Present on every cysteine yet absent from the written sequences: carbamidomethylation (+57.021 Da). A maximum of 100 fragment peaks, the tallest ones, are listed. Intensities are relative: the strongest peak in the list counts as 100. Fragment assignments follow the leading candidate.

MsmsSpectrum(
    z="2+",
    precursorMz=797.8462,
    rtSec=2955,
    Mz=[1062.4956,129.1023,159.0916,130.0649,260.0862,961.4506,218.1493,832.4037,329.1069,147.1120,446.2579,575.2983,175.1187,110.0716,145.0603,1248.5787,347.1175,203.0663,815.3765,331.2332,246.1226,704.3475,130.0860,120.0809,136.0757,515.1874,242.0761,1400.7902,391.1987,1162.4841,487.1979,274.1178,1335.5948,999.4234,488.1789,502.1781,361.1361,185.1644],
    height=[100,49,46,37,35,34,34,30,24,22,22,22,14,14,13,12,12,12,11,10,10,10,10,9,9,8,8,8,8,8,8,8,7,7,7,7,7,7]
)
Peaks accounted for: 1062.4956 [y9] | 129.1023 [y1-H2O] | 159.0916 [imm(W)] | 260.0862 [b3] | 961.4506 [y8] | 218.1493 [y2] | 832.4037 [y7] | 329.1069 [b4-H2O] | 147.1120 [y1] | 446.2579 [y4] | 575.2983 [y5] | 145.0603 [b2] | 1248.5787 [y10] | 347.1175 [b4] | 203.0663 [int(DS)] | 815.3765 [y7-NH3] | 331.2332 [y3] | 246.1226 [int(SW-CO)] | 704.3475 [y6] | 130.0860 [y1-NH3] | 515.1874 [b5-H2O] | 242.0761 [b3-H2O] | 274.1178 [int(SW)] | 1335.5948 [y11] | 502.1781 [int(QEED)]
Call: SGDSWTEQEEDIAK
How sure: 0.99
Competing matches: none found
Modified residues: none
Elemental formula: C66H99N17O29
Matched intensity: 80%
Bond coverage: 12 of 13
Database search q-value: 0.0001
Species: Dreissena polymorpha
Residues the ladder does not order: S1-G2

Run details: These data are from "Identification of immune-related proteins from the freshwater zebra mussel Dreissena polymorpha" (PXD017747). The sample is from Dreissena polymorpha. Peptides were produced with trypsin as the protease. The mass spectrometer used for acquisition was Q Exactive HF.